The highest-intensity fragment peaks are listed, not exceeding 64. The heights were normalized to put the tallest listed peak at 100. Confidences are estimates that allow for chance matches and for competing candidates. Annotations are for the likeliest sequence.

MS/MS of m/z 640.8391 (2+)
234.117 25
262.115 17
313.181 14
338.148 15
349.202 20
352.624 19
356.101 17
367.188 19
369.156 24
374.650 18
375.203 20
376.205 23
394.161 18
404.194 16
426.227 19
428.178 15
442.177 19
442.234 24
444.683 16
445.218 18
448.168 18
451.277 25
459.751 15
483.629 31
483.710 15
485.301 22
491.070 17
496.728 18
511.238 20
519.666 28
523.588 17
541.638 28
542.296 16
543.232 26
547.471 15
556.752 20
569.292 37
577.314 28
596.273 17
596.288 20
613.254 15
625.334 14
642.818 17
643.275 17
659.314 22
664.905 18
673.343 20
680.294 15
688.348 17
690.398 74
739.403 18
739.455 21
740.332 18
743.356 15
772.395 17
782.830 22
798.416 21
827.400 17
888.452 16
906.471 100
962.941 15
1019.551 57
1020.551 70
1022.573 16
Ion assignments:
mz,ion
262.115,b2
349.202,y3
375.203,b3
445.218,y8-17^2
577.314,y5
690.398,y6
888.452,y8-18
906.471,y8
1019.551,y9
1020.551,y9+i
Top hit: NFLSELVQ[Deamidated]TTK 90%
Mods: deamidation on Q8 | Observed mass: 1279.664 Da | Order not fixed by the main ion series: N1-F2, S4-E5, V7-Q8, T9-K11

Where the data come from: The sample: organism: Macaca fascicularis; material: sperm. The enzyme used for digestion was trypsin. Mass spectrometer used: timsTOF Pro.